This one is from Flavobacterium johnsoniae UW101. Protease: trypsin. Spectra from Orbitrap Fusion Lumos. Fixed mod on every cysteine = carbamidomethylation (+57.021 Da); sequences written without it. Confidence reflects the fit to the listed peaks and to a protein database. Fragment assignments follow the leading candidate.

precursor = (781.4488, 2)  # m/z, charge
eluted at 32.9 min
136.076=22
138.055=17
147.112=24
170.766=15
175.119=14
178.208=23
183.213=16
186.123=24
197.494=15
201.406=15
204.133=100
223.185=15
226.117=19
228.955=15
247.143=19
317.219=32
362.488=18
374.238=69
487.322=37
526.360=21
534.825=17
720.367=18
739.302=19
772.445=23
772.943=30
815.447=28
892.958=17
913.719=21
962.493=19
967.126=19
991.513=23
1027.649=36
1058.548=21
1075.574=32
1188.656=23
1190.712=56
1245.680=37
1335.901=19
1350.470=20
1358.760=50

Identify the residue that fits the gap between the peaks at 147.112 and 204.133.
The gap equals 57.021 and corresponds to glycine (G), which has a residue mass of 57.021.

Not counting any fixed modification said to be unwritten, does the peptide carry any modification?
Modifications to report: none.

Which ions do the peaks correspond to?
147.112 is y1 +K; 204.133 is y2 +G; 317.219 is y3 +I; 374.238 is y4 +G; 487.322 is y5 +L; 1027.649 is y10; 1190.712 is y11 +Y; 720.367 is b6; 962.493 is b8 +LE; 1075.574 is b9 +I; 1188.656 is b10 +L; 1245.680 is b11 +G; 1358.760 is b12 +I; 186.123 is y2-H2O; 226.117 is b2-NH3; 1058.548 is b9-NH3; 772.445 is prec-H2O^2; 772.943 is prec-NH3^2; 136.076 is imm(Y)

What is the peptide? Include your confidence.
1) KNEYGKLEILGIGK 99%

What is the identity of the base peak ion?
What appears at m/z 204.133 is y2, namely the last 2 residues (GK), charge 1+.

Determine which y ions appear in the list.
y1, y2, y3, y4, y5, y10 and y11.